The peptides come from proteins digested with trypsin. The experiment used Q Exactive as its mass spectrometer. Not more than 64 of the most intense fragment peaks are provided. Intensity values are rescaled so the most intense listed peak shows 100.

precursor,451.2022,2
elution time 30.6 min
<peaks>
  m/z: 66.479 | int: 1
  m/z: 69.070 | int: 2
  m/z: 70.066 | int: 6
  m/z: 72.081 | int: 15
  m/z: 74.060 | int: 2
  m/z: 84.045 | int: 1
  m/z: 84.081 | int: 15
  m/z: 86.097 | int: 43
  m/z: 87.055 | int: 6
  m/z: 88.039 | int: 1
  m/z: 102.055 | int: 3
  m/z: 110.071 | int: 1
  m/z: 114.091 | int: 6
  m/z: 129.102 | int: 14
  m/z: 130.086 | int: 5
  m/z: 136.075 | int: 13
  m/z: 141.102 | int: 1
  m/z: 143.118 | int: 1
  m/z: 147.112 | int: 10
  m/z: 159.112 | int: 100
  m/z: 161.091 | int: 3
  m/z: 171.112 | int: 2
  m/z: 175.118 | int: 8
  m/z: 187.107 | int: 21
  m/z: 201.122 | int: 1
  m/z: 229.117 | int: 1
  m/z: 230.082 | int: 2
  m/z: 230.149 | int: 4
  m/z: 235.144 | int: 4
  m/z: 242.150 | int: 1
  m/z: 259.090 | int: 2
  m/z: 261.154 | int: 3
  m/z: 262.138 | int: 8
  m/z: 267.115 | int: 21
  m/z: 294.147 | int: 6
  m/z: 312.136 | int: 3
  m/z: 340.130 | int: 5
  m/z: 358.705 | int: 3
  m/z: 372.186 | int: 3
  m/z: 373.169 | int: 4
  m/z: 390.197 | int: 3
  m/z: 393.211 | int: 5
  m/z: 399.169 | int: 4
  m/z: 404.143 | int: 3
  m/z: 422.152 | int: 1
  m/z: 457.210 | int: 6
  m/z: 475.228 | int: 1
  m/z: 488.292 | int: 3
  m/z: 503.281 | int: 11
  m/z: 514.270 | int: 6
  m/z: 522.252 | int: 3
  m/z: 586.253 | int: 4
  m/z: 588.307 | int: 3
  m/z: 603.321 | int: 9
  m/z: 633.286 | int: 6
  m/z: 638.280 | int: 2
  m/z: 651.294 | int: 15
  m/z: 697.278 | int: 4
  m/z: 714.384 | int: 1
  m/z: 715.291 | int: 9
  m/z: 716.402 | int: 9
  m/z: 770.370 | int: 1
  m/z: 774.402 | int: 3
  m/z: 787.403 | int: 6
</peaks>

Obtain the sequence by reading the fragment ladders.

Converting the precursor at m/z 451.2022 (2+) to neutral mass gives 900.390 Da.

We read the y series from the C-terminus, starting from water plus a proton (19.018):
y1 147.112: +128.094 = K
y2 294.147: +147.035 = M(+15.99)
y3 457.210: +163.063 = Y
y4 586.253: +129.043 = E
y5 715.291: +129.038 = E
MH+ - last y ion: 186.11 = possibly S + V

These steps get as far as {186.11}EEYM(+15.99)K, leaving the gaps open.

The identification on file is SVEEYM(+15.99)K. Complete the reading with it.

The gap of 186.11 is SV, calculated 186.100.
The peptide's calculated mass is 900.390 Da.

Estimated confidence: confident, 99%
Fragment assignments:
  72.081 imm(V)
  84.045 imm(E-H2O)
  84.081 imm(K-NH3)
  102.055 imm(E)
  129.102 y1-H2O
  130.086 y1-NH3
  136.075 imm(Y)
  147.112 y1
  159.112 a2
  187.107 b2
  201.122 int VE-CO
  229.117 int VE
  230.149 y2-CH4SO
  259.090 int EE
  294.147 y2
  393.211 y3-CH4SO
  399.169 y6-NH3++
  404.143 int EEY-H2O
  422.152 int EEY
  457.210 y3
  522.252 y4-CH4SO
  586.253 y4
  651.294 y5-CH4SO
  697.278 y5-H2O
  715.291 y5